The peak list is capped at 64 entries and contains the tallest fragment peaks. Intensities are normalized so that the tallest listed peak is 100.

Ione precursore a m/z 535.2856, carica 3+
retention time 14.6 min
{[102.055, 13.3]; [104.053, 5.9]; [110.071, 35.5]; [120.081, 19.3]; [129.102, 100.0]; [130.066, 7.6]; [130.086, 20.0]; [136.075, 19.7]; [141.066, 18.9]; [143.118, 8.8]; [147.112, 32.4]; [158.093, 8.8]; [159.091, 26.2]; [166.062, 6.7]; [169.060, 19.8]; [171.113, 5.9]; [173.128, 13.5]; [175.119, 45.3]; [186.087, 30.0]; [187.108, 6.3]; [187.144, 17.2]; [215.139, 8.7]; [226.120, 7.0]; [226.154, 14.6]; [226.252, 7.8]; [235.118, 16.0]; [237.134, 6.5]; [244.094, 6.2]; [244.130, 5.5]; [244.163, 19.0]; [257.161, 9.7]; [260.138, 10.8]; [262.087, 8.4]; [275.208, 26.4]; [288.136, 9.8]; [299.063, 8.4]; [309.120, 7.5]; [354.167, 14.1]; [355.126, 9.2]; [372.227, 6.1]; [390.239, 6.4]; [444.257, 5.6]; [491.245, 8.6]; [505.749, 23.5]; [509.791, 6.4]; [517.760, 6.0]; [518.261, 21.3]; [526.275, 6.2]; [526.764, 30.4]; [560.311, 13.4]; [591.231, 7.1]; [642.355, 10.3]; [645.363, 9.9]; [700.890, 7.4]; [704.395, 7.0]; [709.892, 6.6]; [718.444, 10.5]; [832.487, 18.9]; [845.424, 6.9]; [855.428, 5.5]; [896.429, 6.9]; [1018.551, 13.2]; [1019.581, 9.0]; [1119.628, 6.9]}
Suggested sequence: ANEGLTWNSLKDKK - 0.99
Molecular formula: C70H114N20O23; Monoisotopic mass: 1602.8366 Da; Precursor error: -1.0 ppm; Share of listed intensity explained: 41%; Measured neutral mass: 1602.835 Da; Stretches of unproven order: A1-N2, G4-L5, S9-K11
Peak labels:
  102.055 immonium E
  129.102 y1-H2O
  130.086 y1-NH3
  147.112 y1
  158.093 a2
  159.091 immonium W
  169.060 b2-NH3
  186.087 b2
  187.108 y3-NH3++
  275.208 y2
  355.126 b4-NH3
  372.227 y3-H2O
  390.239 y3
  509.791 y8++
  560.311 y9++
  645.363 y11++
  709.892 y12++
  718.444 y6
  832.487 y7
  1119.628 y9

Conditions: The digestion used trypsin. Spectra were acquired on Orbitrap Exploris 480.